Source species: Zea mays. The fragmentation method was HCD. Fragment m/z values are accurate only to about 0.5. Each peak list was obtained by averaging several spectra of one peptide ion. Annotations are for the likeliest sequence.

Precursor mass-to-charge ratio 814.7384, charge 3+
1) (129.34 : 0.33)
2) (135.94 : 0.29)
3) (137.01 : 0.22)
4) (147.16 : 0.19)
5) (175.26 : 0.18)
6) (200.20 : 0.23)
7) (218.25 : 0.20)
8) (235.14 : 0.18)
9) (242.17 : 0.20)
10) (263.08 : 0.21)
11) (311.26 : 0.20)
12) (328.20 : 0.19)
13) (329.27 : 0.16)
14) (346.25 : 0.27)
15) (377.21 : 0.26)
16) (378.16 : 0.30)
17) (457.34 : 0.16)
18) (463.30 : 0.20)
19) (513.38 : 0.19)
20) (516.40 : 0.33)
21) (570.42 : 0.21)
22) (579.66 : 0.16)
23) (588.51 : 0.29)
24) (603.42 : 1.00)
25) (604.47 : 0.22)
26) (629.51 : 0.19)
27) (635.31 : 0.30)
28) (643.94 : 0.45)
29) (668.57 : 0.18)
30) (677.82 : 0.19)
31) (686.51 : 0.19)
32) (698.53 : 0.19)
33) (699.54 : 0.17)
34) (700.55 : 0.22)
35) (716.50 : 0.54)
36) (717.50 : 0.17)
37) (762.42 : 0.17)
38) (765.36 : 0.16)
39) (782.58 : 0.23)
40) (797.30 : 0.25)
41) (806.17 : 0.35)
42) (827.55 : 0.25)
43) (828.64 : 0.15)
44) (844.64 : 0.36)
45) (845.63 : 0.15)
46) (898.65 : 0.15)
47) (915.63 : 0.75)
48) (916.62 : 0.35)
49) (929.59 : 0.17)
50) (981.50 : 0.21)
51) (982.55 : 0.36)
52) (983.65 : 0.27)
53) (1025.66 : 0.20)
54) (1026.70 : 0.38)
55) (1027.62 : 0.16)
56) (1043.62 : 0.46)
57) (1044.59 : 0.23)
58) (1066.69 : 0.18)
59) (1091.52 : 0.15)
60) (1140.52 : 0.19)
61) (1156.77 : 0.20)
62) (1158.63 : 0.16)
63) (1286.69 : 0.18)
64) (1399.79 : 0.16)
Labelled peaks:
  147.16 y1
  200.20 y2-18
  218.25 y2
  235.14 a2
  263.08 b2
  328.20 y3-18
  346.25 y3
  378.16 b3
  463.30 a4
  516.40 y5
  603.42 y6
  604.47 y6 13C
  643.94 b11^2+
  698.53 y7-18
  716.50 y7
  717.50 y7 13C
  827.55 y8-17
  828.64 y8-17 13C
  844.64 y8
  845.63 y8 13C
  915.63 y9
  916.62 y9 13C
  1025.66 y10-18
  1043.62 y10
  1140.52 b10-18
  1156.77 y11
  1158.63 b10
  1286.69 b11
  1399.79 b12
Proposed sequence: FN(deam)DLSTNHNNQLQAQISGLQAK - 0.90
Monoisotopic mass: 2441.1935 Da